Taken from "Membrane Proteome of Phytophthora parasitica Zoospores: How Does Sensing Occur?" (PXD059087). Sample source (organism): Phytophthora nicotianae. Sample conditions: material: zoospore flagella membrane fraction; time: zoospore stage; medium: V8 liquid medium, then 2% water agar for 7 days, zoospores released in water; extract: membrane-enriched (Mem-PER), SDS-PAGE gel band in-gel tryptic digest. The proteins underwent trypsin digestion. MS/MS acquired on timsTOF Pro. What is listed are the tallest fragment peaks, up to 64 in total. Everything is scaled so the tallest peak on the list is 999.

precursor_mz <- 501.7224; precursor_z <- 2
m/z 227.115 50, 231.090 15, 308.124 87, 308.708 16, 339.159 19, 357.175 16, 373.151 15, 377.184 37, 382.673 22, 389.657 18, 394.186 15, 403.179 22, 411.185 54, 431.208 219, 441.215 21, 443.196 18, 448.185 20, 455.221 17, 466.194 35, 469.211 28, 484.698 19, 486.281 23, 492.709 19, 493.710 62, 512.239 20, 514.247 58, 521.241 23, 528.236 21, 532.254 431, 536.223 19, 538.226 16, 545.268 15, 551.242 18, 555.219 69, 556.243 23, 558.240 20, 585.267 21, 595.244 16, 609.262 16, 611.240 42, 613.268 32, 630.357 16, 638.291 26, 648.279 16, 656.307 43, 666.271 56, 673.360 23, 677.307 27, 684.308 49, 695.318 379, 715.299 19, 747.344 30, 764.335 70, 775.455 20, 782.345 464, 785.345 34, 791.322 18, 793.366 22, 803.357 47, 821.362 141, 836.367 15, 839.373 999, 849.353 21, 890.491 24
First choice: YGSYTGFAH
Match probability: 99%
Mods: none | Elemental formula: C47H59N11O14 | Calculated monoisotopic mass: 1001.4243 Da | Mass error: +5.9 ppm | Cleavages seen: 6 of 8 | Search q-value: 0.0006 | Specificity: one end was not made by the enzyme | Residues the ladder does not order: G6-F7, A8-H9
Fragment matches:
227.115: y2 +AH
431.208: y4 +GF
532.254: y5 +T
695.318: y6 +Y
782.345: y7 +S
839.373: y8 +G
308.124: b3 +YGS
514.247: y5-H2O
677.307: y6-H2O
339.159: y6-H2O++
764.335: y7-H2O
382.673: y7-H2O++
821.362: y8-H2O
411.185: y8-H2O++
377.184: internal-TGFA
469.211: internal-YTGF